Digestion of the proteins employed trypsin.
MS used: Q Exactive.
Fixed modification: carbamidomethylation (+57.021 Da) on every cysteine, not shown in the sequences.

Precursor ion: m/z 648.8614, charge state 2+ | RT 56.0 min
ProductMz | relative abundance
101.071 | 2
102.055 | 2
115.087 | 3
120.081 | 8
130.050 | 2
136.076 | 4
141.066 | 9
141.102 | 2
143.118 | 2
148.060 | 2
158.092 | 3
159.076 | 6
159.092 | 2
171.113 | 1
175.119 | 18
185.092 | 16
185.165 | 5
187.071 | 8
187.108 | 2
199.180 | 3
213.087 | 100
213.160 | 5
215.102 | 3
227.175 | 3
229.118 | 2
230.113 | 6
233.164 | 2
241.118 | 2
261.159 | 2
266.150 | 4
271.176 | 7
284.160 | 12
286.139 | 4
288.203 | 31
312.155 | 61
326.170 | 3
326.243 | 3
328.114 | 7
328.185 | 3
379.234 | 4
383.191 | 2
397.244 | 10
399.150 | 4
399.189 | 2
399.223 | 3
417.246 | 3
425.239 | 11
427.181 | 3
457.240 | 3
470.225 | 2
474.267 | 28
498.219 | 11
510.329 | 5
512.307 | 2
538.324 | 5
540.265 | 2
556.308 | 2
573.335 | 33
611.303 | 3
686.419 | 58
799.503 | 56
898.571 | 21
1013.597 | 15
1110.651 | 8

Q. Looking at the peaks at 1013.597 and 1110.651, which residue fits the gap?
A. A residue mass of 97.053, that of proline (P), matches the observed gap of 97.054.

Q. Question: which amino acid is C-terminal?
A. Arginine, written R.

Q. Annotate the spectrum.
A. 102.055 (immonium E), 158.092 (y(1)-NH3), 159.076 (a(2)), 175.119 (y(1)), 185.092 (int. DP-CO), 185.165 (int. VI-CO), 187.071 (b(2)), 187.108 (int. DV-CO), 199.180 (int. IL-CO), 213.087 (int. DP), 213.160 (int. VI), 215.102 (int. DV), 227.175 (int. IL), 271.176 (y(2)-NH3), 286.139 (int. VGE), 288.203 (y(2)), 312.155 (int. PDV), 326.243 (int. VIL), 328.114 (int. DPD), 328.185 (int. DVI), 399.150 (b(4)), 399.223 (int. LVGE), 417.246 (y(3)), 425.239 (int. PDVI), 427.181 (int. DPDV), 457.240 (y(4)-NH3), 470.225 (a(5)), 474.267 (y(4)), 498.219 (b(5)), 538.324 (int. PDVIL), 556.308 (y(5)-NH3), 573.335 (y(5)), 611.303 (b(6)), 686.419 (y(6)), 799.503 (y(7)), 898.571 (y(8)), 1013.597 (y(9)), 1110.651 (y(10))

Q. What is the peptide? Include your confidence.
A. ADPDVILVGEIR
Certainty: very high, 99%

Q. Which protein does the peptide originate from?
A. Twitching motility protein (Synpcc7942_0847, Q31PZ1), residues 199 to 210.